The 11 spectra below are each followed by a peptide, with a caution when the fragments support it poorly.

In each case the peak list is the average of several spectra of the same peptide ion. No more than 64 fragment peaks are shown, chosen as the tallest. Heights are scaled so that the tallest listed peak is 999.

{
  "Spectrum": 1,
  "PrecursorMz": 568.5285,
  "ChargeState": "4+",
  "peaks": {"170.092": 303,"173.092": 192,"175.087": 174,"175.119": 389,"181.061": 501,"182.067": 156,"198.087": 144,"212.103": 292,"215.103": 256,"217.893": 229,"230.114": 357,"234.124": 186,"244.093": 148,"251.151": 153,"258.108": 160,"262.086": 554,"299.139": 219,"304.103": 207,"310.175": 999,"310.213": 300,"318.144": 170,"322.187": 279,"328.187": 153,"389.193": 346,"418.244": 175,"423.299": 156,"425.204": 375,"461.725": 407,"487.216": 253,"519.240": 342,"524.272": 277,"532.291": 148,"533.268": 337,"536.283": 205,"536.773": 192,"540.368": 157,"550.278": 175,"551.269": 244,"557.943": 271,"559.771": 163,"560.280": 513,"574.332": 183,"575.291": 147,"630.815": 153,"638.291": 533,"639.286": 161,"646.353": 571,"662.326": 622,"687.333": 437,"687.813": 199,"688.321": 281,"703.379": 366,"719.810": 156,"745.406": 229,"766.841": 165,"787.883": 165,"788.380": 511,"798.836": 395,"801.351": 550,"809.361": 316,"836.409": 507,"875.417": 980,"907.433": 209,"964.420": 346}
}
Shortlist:
1) TQQEIPNAETMKQ[Deamidated]TESHAVK (0.85)
2) TQQEIPN[Deamidated]AETMKQTESHAVK (0.05)
Localization is not certain.
Molecular formula: C94H155N27O36S | Theoretical neutral mass: 2270.0849 Da | Explained intensity: 12%
Peak assignments (first sequence):
| m/z | ion |
|---|---|
| 836.409 | y15++ |
| 230.114 | b2+ |
| 212.103 | b2-H2O+ |
| 524.272 | y5-NH3+ |
| 557.943 | y15+++ |
| 487.216 | b4+ |
| 787.883 | y14++ |
| 630.815 | y11++ |

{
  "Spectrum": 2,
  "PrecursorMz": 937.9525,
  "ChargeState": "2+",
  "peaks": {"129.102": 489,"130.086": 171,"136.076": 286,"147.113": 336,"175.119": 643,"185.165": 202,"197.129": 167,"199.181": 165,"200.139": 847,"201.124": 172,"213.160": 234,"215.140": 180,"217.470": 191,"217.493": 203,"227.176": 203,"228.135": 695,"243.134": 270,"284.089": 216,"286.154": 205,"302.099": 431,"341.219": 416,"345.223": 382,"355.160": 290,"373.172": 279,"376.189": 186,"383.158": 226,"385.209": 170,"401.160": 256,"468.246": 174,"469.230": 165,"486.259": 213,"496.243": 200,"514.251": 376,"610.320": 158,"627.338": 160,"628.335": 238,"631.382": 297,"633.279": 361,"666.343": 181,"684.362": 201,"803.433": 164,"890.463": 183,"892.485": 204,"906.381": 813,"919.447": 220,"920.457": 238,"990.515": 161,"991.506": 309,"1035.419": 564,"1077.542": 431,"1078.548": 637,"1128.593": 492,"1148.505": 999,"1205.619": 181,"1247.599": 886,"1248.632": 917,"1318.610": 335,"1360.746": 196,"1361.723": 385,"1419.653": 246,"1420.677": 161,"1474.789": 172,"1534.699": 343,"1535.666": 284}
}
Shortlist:
1) NLLDTAVLEGTDEES[Acetyl]AR (0.99)
Molecular formula: C77H127N21O33 | Theoretical neutral mass: 1873.8905 Da | Explained intensity: 33%
Peak assignments:
| m/z | ion |
|---|---|
| 1148.505 | y10+ |
| 200.139 | a2+ |
| 906.381 | y8+ |
| 228.135 | b2+ |
| 175.119 | y1+ |
| 1035.419 | y9+ |
| 341.219 | b3+ |
| 633.279 | y5+ |
| 1534.699 | y14+ |
| 1318.610 | y12+ |
| 1419.653 | y13+ |
| 628.335 | b6+ |
| 1420.677 | y13+ iso1 |
| 610.320 | b6-H2O+ |

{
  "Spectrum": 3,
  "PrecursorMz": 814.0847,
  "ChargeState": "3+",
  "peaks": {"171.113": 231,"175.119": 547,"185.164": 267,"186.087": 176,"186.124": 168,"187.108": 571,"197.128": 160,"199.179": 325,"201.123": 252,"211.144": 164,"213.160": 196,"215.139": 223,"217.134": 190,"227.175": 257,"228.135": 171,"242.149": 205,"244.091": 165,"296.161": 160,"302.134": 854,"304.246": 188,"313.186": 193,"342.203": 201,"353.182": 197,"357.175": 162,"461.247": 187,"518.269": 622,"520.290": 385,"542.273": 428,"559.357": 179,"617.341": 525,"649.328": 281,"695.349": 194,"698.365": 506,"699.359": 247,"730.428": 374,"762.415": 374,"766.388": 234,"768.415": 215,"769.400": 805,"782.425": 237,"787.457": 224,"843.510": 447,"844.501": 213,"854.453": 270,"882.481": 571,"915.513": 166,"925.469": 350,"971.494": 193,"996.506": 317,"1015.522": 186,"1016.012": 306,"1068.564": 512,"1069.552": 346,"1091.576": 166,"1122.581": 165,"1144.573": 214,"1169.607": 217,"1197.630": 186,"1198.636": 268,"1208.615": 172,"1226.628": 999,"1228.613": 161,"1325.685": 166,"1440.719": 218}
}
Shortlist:
1) QQILADLF[Deamidated]GQVTEAYIEPTFR (0.90)
Molecular formula: C112H170N26O35 | Theoretical neutral mass: 2439.2322 Da | Explained intensity: 29%
Peak assignments:
| m/z | ion |
|---|---|
| 1226.628 | y10+ |
| 302.134 | TEA internal |
| 175.119 | y1+ |
| 520.290 | y4+ |
| 762.415 | y6+ |
| 925.469 | y7+ |
| 996.506 | y8+ |
| 649.328 | y5+ |
| 1198.636 | b11-NH3+ iso1 |
| 782.425 | b7+ |
| 342.203 | a3+ |
| 353.182 | b3-NH3+ |
| 1197.630 | b11-NH3+ |
| 1208.615 | y10-H2O+ |
| 1325.685 | y11+ |

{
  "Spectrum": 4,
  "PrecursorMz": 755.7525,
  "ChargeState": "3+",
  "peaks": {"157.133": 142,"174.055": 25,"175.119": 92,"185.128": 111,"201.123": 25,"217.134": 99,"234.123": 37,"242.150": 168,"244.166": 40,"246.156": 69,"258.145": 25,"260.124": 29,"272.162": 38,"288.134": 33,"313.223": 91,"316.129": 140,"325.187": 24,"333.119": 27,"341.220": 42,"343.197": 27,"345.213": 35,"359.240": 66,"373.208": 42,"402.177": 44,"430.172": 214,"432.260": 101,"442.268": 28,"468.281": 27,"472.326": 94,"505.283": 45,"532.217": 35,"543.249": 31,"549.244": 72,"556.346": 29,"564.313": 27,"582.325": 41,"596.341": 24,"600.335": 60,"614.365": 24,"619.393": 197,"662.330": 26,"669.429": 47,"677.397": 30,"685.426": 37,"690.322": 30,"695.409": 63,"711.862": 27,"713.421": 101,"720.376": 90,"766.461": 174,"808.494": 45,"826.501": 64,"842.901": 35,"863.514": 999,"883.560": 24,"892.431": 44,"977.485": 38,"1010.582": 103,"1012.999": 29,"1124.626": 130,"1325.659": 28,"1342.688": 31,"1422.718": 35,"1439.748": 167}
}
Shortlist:
1) ALGVTTGILPW[Dioxidation]NFPFFLIAR (0.99)
Molecular formula: C111H165N25O26 | Theoretical neutral mass: 2264.2358 Da | Explained intensity: 82%
Peak assignments:
| m/z | ion |
|---|---|
| 863.514 | y7+ |
| 430.172 | PW[Dioxidation]N internal |
| 619.393 | y5+ |
| 766.461 | y6+ |
| 242.150 | b3+ |
| 1439.748 | y11+ |
| 157.133 | a2+ |
| 316.129 | PW[Dioxidation] internal |
| 1124.626 | y9+ |
| 185.128 | b2+ |
| 1010.582 | y8+ |
| 432.260 | y7++ |
| 713.421 | b8+ |
| 472.326 | y4+ |
| 175.119 | y1+ |
| 313.223 | a4+ |
| 720.376 | y11++ |
| 246.156 | y2+ |
| 359.240 | y3+ |
| 826.501 | b9+ |
| 695.409 | b8-H2O+ |
| 600.335 | b7+ |
| 505.283 | PFFL internal |
| 808.494 | b9-H2O+ |
| 373.208 | TTGI internal |
| 341.220 | b4+ |
| 582.325 | b7-H2O+ |
| 272.162 | TGI internal |
| 685.426 | a8+ |
| 1422.718 | y11-NH3+ |
| 288.134 | PW[Dioxidation]-CO internal |
| 1342.688 | y10+ |
| 543.249 | LPW[Dioxidation]N internal |
| 260.124 | TTG internal |
| 442.268 | b5+ |
| 1325.659 | y10-NH3+ |
| 711.862 | y11-NH3++ |
| 333.119 | W[Dioxidation]N internal |
| 258.145 | GVT internal |
| 201.123 | VT internal |

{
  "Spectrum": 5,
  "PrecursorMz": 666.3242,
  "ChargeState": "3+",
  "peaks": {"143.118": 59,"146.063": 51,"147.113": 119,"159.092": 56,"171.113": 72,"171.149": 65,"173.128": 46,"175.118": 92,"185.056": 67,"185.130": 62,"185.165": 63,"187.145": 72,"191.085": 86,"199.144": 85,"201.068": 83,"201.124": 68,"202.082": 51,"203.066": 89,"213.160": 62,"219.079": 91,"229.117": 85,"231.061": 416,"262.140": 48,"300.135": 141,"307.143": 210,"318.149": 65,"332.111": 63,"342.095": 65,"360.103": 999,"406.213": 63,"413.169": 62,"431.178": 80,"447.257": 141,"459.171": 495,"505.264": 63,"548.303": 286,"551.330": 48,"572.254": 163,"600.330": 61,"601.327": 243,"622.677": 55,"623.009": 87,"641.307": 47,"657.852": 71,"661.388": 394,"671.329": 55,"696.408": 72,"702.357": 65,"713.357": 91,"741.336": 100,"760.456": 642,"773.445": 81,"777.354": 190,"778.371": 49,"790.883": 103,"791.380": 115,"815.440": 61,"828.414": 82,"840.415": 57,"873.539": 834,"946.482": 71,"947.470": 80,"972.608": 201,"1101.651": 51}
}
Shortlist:
1) MSVVVAENTEHHQL[Oxidation]VC[Carbamidomethyl]K (0.90)
Molecular formula: C83H137N25O28S2 | Theoretical neutral mass: 1995.9506 Da | Explained intensity: 14%
Peak assignments:
| m/z | ion |
|---|---|
| 307.143 | y2+ |
| 300.135 | b3-H2O+ |
| 147.113 | y1+ |
| 791.380 | y13++ iso1 |
| 790.883 | y13++ |
| 741.336 | y12++ |
| 219.079 | b2+ |
| 191.085 | a2+ |
| 201.068 | b2-H2O+ |
| 318.149 | b3+ |
| 406.213 | y3+ |
| 840.415 | y14++ |
| 641.307 | y10++ |

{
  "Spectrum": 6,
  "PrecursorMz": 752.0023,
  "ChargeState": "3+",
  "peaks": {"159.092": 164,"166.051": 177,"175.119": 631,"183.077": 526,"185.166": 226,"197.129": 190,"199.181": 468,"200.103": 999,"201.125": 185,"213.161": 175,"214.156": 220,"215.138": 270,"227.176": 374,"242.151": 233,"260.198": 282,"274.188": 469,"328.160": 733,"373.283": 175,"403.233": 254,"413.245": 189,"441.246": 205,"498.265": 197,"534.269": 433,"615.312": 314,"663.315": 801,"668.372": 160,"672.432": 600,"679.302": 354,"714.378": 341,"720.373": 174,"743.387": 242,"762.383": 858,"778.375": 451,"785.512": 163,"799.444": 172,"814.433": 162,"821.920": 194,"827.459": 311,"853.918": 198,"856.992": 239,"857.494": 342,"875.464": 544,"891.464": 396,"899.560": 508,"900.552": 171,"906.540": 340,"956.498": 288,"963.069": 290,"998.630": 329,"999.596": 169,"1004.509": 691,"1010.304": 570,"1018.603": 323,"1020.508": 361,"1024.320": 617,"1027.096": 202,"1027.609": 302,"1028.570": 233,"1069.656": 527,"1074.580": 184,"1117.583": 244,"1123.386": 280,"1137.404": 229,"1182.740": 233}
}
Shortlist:
1) C[Carbamidomethyl]DM[Oxidation]VDDE[Methyl]ELLELVEMEVR (0.30)
2) C[Carbamidomethyl]DM[Oxidation]VDDEE[Methyl]LLELVEMEVR (0.30)
3) C[Carbamidomethyl]DM[Oxidation]VD[Methyl]DEELLELVEMEVR (0.15)
4) C[Carbamidomethyl]DM[Oxidation]VDD[Methyl]EELLELVEMEVR (0.15)
Localization is not certain.
Peak assignments (first sequence):
| m/z | ion |
|---|---|
| 762.383 | y6+ |
| 663.315 | y5+ |
| 1004.509 | y8+ |
| 175.119 | y1+ |
| 1024.320 | b8+ |
| 875.464 | y7+ |
| 274.188 | y2+ |
| 534.269 | y4+ |
| 403.233 | y3+ |
| 1117.583 | y9+ |
| 743.387 | y12-NH3++ |
| 1137.404 | b9+ |

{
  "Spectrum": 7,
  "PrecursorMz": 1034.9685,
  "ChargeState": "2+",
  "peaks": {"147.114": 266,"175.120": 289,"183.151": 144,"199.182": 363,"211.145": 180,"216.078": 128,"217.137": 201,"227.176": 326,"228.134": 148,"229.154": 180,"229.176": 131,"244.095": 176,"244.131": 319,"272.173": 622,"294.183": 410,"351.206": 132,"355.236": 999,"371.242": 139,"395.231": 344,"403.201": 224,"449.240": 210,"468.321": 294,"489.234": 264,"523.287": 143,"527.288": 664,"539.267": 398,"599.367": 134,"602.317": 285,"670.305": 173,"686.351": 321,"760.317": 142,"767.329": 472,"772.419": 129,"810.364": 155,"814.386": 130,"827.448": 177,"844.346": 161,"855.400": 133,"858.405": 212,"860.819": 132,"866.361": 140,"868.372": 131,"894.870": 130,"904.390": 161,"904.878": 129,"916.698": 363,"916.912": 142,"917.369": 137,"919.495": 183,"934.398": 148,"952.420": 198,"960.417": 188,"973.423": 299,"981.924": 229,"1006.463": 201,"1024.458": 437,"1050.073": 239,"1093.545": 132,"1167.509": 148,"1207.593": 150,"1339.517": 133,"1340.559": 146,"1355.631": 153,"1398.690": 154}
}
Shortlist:
1) LIQLM[Oxidation]NETVDGDYQTFK + a potassium ion in place of a proton (+37.956 Da) (site open) (0.99)
Peak assignments:
| m/z | ion |
|---|---|
| 355.236 | b3+ |
| 294.183 | y2+ |
| 199.182 | a2+ |
| 395.231 | y3+ |
| 227.176 | b2+ |
| 686.351 | y5+ |
| 973.423 | y8+ |
| 468.321 | b4+ |
| 147.114 | y1+ |
| 858.405 | y7+ |
| 1340.559 | y11+ |
| 523.287 | y4+ |

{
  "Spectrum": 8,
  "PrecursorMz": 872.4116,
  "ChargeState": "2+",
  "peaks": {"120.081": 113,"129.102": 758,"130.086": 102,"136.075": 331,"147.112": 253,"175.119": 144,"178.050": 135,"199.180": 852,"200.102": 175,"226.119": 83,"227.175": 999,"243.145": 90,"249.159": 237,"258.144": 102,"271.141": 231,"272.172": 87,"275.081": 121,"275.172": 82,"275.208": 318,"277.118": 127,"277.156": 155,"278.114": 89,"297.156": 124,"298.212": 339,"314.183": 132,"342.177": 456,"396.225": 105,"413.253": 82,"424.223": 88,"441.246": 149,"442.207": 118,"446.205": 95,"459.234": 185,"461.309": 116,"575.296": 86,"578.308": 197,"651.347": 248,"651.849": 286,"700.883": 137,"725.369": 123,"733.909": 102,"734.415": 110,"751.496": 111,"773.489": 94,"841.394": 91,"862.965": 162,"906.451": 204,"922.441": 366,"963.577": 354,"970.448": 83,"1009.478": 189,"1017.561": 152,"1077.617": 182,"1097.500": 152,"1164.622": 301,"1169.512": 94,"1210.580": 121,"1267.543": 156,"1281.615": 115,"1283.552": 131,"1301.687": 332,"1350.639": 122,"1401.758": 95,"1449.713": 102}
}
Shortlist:
1) LLAYNC[Carbamidomethyl]SPS[Oxidation]FNWQK (0.99)
Molecular formula: C79H114N20O23S | Theoretical neutral mass: 1742.8086 Da | Explained intensity: 37%
Peak assignments:
| m/z | ion |
|---|---|
| 227.175 | b2+ |
| 199.180 | a2+ |
| 129.102 | y1-H2O+ |
| 922.441 | y7+ |
| 298.212 | b3+ |
| 136.075 | Imm-Y |
| 147.112 | y1+ |
| 1009.478 | y8+ |
| 1283.552 | b11+ |
| 120.081 | Imm-F |
| 130.086 | y1-NH3+ |
| 258.144 | y2-NH3+ |
| 1169.512 | b10+ |
| 275.172 | y2+ |

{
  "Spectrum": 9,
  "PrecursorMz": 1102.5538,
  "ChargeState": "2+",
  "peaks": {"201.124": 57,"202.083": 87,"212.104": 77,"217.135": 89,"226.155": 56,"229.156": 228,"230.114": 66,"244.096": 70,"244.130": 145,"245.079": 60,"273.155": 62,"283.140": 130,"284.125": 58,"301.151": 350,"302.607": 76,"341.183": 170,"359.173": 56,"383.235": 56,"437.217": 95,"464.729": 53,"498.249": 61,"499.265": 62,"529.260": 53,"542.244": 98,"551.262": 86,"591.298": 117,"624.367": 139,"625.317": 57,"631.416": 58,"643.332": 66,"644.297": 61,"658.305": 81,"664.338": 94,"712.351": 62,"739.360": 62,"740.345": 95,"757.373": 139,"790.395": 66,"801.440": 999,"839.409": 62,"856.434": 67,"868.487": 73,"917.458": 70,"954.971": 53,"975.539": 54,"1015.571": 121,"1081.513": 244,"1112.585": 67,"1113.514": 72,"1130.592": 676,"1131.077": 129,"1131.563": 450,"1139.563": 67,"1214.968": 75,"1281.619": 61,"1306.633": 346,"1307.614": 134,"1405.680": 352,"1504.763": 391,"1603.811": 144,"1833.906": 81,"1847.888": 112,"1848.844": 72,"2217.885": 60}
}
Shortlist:
1) NSVIDEVVVC[Oxidation]DTIPLSDEIK (0.99)
Molecular formula: C94H158N22O36S | Theoretical neutral mass: 2203.0930 Da | Explained intensity: 40%
Peak assignments:
| m/z | ion |
|---|---|
| 801.440 | y7+ |
| 1130.592 | y10+ |
| 301.151 | b3+ |
| 757.373 | b7+ |
| 283.140 | b3-H2O+ |
| 1015.571 | y9+ |
| 591.298 | y5+ |
| 542.244 | PLSDE internal |
| 740.345 | b7-NH3+ |
| 202.083 | b2+ |
| 658.305 | b6+ |
| 856.434 | b8+ |
| 1112.585 | y10-H2O+ |
| 273.155 | a3+ |
| 839.409 | b8-NH3+ |
| 739.360 | b7-H2O+ |
| 284.125 | b3-NH3+ |
| 625.317 | y11++ |
| 529.260 | b5+ |

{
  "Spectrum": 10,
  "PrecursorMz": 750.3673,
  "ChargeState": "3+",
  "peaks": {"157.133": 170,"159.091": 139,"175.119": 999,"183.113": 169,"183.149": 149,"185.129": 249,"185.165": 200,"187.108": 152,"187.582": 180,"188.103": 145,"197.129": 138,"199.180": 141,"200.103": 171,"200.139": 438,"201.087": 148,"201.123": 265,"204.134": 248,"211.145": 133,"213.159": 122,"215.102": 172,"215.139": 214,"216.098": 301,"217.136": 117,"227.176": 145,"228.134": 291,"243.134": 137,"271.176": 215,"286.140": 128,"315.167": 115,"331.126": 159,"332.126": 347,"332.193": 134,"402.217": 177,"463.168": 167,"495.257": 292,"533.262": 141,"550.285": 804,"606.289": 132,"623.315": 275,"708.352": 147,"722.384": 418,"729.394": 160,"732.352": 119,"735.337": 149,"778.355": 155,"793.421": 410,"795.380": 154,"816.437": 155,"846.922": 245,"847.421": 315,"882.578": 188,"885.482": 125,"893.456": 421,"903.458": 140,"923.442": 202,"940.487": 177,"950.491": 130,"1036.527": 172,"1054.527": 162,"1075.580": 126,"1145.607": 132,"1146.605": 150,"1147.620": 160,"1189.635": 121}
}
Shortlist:
1) NTDFFGLVDGL[Oxidation]NFAVQYQGK (0.99)
Molecular formula: C103H149N25O32 | Theoretical neutral mass: 2248.0800 Da | Explained intensity: 23%
Peak assignments:
| m/z | ion |
|---|---|
| 722.384 | y6+ |
| 793.421 | y7+ |
| 216.098 | b2+ |
| 495.257 | y4+ |
| 623.315 | y5+ |
| 204.134 | y2+ |
| 940.487 | y8+ |
| 1054.527 | y9+ |
| 331.126 | b3+ |
| 187.108 | y2-NH3+ |
| 188.103 | a2+ |
| 332.193 | y3+ |
| 606.289 | y5-NH3+ |
| 315.167 | y3-NH3+ |

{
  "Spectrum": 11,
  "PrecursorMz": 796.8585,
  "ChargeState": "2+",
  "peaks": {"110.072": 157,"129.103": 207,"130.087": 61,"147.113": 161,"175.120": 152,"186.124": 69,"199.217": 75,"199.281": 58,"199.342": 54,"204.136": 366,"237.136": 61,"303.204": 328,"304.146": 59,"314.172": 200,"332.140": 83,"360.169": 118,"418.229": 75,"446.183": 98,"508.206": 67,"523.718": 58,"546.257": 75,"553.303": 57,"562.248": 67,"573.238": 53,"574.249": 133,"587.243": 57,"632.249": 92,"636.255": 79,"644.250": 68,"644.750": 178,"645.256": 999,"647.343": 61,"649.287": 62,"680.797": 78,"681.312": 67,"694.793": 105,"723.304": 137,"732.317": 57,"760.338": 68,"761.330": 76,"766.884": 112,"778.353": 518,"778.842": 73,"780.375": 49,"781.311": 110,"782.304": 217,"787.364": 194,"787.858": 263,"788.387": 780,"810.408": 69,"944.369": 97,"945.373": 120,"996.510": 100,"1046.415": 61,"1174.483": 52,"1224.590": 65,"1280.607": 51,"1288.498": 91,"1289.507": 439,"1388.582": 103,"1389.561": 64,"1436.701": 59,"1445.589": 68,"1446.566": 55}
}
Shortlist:
1) CPRCWHYTQDVGK (0.99)
Molecular formula: C69H101N21O19S2 | Theoretical neutral mass: 1591.7024 Da | Explained intensity: 22%
Peak assignments:
| m/z | ion |
|---|---|
| 204.136 | y2+ |
| 303.204 | y3+ |
| 787.858 | precursor-H2O++ |
| 129.103 | y1-H2O+ |
| 147.113 | y1+ |
| 110.072 | Imm-H |
| 418.229 | y4+ |
| 186.124 | y2-H2O+ |
| 810.408 | y7+ |
| 1389.561 | b11+ |
| 130.087 | y1-NH3+ |
| 647.343 | y6+ |
| 1446.566 | b12+ |

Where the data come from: Sample organism: Escherichia coli. Note that fragmentation was by HCD.